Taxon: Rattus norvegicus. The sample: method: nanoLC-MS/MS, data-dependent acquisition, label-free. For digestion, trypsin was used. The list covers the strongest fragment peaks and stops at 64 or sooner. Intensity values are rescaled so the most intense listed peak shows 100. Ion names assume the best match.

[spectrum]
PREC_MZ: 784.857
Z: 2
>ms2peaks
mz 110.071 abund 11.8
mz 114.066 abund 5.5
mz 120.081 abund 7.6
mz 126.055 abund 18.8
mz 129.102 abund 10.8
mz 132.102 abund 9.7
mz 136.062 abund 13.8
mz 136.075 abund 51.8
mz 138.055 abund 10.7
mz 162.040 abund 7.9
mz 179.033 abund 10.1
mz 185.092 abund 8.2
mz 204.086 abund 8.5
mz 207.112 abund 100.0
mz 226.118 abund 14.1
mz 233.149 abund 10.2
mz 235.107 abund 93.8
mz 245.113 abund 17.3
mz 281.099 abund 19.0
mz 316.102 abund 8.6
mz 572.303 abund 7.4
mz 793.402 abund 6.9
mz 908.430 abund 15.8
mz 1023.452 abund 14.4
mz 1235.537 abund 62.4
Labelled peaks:
- y1, 132.102
- imm. Y, 136.075
- a2, 207.112
- y2, 233.149
- b2, 235.107
- y7, 793.402
- y8, 908.430
- y9, 1023.452
- y11, 1235.537
Hits:
#1 AYVPDDDRTESSTL 99%
Monoisotopic mass: 1567.7002 Da; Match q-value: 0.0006; Taxon: Rattus norvegicus; Peptide ends: one end was not made by the enzyme